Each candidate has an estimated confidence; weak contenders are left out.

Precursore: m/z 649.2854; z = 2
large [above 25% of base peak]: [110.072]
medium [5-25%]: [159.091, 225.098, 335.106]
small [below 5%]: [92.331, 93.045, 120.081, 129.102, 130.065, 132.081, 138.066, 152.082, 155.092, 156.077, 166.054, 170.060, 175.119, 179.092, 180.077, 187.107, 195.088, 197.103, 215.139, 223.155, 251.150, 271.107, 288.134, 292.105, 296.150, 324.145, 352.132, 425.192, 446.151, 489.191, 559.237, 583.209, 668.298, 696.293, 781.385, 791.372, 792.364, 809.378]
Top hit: HSDNELLHWM[+15.9949]
Confidence: 85%
Alternative assignments: HSDNELLHW[+15.9949]M (confidence 10%)
Intensity explained: 80% | Cleavages seen: 6 of 9 | Neutral mass: 1296.556 Da
Fragment matches under the best match:
110.07: H immonium
159.09: W immonium
166.05: y1
197.10: a2
223.16: int LH-CO
225.10: b2
251.15: int LH
288.13: y2-CH4SO
292.11: b5^2
296.15: int HW-CO
324.15: int HW
352.13: y2
425.19: y3-CH4SO
446.15: int SDNE
489.19: y3
583.21: b5
668.30: a6
696.29: b6
781.39: a7
791.37: b7-H2O
809.38: b7

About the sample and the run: Three runs acquired in data-dependent mode are present. Protein digestion was performed with trypsin. Fragmentation used: HCD.